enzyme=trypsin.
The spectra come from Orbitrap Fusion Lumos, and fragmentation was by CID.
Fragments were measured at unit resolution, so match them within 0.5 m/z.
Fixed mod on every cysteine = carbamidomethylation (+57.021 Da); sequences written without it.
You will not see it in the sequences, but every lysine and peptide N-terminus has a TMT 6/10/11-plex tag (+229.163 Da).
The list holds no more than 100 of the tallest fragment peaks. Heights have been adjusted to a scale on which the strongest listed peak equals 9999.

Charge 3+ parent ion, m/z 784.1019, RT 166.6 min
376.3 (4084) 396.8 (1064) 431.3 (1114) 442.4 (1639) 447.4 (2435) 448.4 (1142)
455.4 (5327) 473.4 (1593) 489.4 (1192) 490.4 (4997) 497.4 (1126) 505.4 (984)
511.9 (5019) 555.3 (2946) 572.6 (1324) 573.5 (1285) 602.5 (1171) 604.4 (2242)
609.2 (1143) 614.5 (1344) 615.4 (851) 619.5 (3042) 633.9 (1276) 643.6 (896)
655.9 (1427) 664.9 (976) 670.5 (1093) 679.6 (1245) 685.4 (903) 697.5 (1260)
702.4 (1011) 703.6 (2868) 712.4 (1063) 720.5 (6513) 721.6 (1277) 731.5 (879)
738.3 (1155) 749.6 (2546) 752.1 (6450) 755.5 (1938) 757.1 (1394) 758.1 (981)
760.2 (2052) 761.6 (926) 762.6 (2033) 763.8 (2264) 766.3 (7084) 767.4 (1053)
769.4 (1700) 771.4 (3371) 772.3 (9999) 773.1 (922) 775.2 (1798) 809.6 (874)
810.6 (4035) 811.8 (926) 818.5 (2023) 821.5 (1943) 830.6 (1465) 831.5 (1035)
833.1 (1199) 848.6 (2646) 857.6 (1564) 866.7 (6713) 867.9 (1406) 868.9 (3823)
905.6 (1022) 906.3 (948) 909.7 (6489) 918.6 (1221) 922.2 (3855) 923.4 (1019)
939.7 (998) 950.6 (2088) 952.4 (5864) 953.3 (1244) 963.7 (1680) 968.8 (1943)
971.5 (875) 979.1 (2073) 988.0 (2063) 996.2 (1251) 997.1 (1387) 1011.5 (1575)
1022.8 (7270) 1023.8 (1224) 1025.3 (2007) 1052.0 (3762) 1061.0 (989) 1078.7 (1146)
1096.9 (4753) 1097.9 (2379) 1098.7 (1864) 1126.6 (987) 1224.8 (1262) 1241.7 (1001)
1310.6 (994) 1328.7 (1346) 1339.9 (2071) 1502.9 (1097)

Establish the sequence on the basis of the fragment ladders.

Precursor (3+) at m/z 784.1019: neutral mass 2349.284 Da.

y-ion series, C-terminus onward, starting at 19.018 (water plus a proton):
y1 376.3: +357.3 = K(+229.16)
y2 490.4: +114.1 = N
y3 619.5: +129.1 = E
y4 720.5: +101.0 = T
y5 848.6: +128.1 = Q
y7 1126.6: +278.0 = a gap that fits D + Y, or F + M, or M + M(+15.99) (order open)
y8 1241.7: +115.1 = D
y9 1328.7: +87.0 = S
From the final y ion to the whole peptide (MH+): 1021.6 = unidentified residues

Stepping through the b ions from the N-terminus, beginning from a proton (1.007):
b2 442.4: +441.4 = a gap that fits D + P, or L/I + V, after taking off the terminal +229.16 (order open)
b 697.5: +255.1 = a gap that fits R + V (order open)
b 810.6: +113.1 = L/I
b 909.7: +99.1 = V
b 1022.8: +113.1 = L/I
b 1224.8: +202.0 = a gap that fits A + M, or D + S, or T + T (order open)
b 1339.9: +115.1 = D
b 1502.9: +163.0 = Y

These singly charged ions give only part of the sequence: [gap 441.4][gap 255.1]LVLSDDYQTENK. Read L as L or I.

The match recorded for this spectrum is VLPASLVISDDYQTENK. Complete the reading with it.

- (+229.16)-VL: calculated 441.315, observed 441.4
- PAS: calculated 255.122, observed 255.1
Its calculated mass is 2349.283 Da, and the precursor gives 2349.284.

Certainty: near certain
Fragment assignments: 376.3 [y1] | 490.4 [y2] | 619.5 [y3] | 720.5 [y4] | 848.6 [y5] | 1126.6 [y7] | 1241.7 [y8] | 1328.7 [y9] | 664.9 [y9++] | 442.4 [b2] | 697.5 [b5] | 810.6 [b6] | 909.7 [b7] | 1022.8 [b8] | 511.9 [b8++] | 1224.8 [b10] | 1339.9 [b11] | 670.5 [b11++] | 1502.9 [b12] | 752.1 [b12++] | 866.7 [b14++] | 988.0 [b16++] | 473.4 [y2-NH3] | 830.6 [y5-H2O] | 922.2 [b15-H2O++] | 1011.5 [y6 or y16++] | 811.8 [b6 isotope] | 1023.8 [b8 isotope]